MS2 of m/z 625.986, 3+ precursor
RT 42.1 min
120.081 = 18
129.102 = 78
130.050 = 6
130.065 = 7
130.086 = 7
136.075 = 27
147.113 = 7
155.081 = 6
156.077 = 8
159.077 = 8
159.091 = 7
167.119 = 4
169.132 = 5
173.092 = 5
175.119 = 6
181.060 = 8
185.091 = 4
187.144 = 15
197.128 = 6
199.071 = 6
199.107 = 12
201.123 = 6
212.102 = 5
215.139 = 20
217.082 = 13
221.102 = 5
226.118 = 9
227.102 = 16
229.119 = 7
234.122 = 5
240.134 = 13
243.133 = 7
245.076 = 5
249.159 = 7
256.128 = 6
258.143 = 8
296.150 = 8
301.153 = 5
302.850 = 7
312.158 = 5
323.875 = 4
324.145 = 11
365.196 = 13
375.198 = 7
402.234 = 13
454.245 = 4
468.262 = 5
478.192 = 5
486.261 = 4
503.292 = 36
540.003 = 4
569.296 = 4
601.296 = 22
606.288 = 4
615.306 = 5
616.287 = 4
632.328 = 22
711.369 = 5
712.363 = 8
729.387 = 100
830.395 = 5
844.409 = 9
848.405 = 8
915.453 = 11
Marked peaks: immonium F 120.081, y1-H2O 129.102, y1-NH3 130.086, y1 147.113, DT-H2O internal 199.071, PE-CO internal 199.107, a2 215.139, DT internal 217.082, PE internal 227.102, b2 243.133, y2-H2O 258.143, y6^2 365.196, NFDT internal 478.192, y4-NH3 486.261, y4 503.292, b5-NH3 615.306, b5 632.328, y6-H2O 711.369, y6-NH3 712.363, y6 729.387, b7-H2O 830.395, y7 844.409, b7 848.405, y8 915.453
Peptide call: LEKNFDTLADPEAREK
Probability: 99%
Alternative assignments: none in contention
Mods: none; Chemical formula: C81H130N22O29; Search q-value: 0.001; Stretches of unproven order: L1-E2, K3-F5, D6-T7, P11-E12, A13-E15

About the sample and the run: Sample conditions: material: conidial surface peptides (trypsin shaving); medium: potato dextrose agar. Protease used: trypsin. Recorded on Q Exactive HF.